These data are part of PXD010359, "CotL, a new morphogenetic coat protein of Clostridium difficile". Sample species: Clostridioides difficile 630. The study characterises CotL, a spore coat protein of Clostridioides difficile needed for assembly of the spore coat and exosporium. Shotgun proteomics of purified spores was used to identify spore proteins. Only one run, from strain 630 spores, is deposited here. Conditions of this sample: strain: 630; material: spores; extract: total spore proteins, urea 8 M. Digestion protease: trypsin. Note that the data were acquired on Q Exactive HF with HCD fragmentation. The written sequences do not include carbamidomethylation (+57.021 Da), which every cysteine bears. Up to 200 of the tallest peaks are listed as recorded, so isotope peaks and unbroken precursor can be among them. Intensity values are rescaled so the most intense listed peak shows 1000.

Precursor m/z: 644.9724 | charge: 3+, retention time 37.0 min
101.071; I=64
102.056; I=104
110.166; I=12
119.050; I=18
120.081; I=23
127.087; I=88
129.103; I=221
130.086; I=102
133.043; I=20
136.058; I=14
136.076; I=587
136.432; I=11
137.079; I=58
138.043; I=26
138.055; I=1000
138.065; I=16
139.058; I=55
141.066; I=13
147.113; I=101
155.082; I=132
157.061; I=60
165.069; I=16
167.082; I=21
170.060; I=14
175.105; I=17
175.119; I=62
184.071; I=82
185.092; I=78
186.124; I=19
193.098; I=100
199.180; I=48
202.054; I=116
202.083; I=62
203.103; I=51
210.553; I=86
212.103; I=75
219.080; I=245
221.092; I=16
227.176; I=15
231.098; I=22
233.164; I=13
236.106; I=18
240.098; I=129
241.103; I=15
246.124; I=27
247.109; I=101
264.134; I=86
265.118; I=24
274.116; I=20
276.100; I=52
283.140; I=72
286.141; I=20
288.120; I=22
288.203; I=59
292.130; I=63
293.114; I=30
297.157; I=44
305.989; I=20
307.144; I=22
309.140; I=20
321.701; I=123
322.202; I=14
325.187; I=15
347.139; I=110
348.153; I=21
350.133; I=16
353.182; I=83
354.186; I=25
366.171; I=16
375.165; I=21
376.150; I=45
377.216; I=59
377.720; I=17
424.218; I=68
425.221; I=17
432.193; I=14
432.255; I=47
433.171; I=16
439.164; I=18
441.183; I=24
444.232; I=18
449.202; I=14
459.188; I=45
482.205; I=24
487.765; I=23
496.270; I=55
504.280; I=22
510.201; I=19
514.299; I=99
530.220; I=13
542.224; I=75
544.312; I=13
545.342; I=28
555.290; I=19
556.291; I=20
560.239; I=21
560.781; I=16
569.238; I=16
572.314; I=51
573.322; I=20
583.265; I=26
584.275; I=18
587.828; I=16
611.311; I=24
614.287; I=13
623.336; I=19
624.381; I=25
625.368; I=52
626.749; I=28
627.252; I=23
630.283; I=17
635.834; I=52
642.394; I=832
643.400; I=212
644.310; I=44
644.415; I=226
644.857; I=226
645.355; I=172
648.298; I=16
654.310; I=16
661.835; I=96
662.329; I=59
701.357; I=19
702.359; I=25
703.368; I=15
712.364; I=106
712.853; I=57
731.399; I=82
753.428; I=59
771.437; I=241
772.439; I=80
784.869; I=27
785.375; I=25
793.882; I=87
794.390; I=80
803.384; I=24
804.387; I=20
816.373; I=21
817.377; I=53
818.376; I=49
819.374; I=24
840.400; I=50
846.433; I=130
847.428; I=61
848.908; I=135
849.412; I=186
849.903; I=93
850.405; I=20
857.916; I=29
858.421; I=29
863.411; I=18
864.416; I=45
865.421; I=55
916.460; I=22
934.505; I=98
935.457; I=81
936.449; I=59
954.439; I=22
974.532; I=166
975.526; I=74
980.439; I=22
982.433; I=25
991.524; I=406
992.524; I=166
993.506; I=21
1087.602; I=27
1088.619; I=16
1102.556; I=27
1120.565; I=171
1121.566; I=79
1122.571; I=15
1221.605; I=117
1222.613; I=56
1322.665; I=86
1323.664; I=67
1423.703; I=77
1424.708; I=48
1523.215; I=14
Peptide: AM[Oxidation]QYTTTEGYEPLREK [very strong]
Calculated monoisotopic mass: 1931.8935 Da
Cleavages seen: 13 of 15
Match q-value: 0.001
Taxon: Clostridioides difficile
Precursor neutral mass: 1931.895 Da
Specificity: one end was not made by the enzyme
Order not shown by the fragments: A1-M2, R14-E15
Annotation: y5 (642.394) | imm(Y) (136.076) | y8 (991.524) | b2 (219.080) | y6 (771.437) | y1-18 (129.103) | y5 M+1 (643.400) | y14-17^2 (849.412) | y9 (1120.565) | y8 M+1 (992.524) | y14-18^2 (848.908) | b2-64 (155.082) | y5^2 (321.701) | y10 (1221.605) | b3 (347.139) | y12^2 (712.364) | imm(E) (102.056) | y1-17 (130.086) | internal YT-18 (247.109) | y1 (147.113) | internal GY-28 (193.098) | y7 (934.505) | y11^2 (661.835) | y13^2 (793.882) | internal QY-28 (264.134) | y11 (1322.665) | y6 M+1 (772.439) | y13^2 M+1 (794.390) | y9 M+1 (1121.566) | internal TT-18 (185.092) | y12 (1423.703) | b3-64 (283.140) | y11 M+1 (1323.664) | imm(Q) (101.071) | internal QY (292.130) | y6-18 (753.428) | y6-18^2 (377.216) | imm(Y) M+1 (137.079) | y10 M+1 (1222.613) | y8^2 (496.270) | y5-17 (625.368) | internal M[Oxidation]Q (276.100) | internal TT (203.103) | y12 M+1 (1424.708) | y3 (432.255) | internal YE (293.114) | y14^2 (857.916) | y14^2 M+1 (858.421) | y4 (545.342) | y9-18 (1102.556) | y5-18 (624.381) | y10^2 (611.311) | internal YT (265.118) | a4 (482.205) | internal TE (231.098) | internal TEG (288.120) | b4 (510.201) | internal M[Oxidation]QY (439.164) | y6-18^2 M+1 (377.720) | internal EGY (350.133) | internal GY (221.092) | b6-64 (648.298) | y9^2 (560.781) | y9 M+2 (1122.571) | y5^2 M+1 (322.202)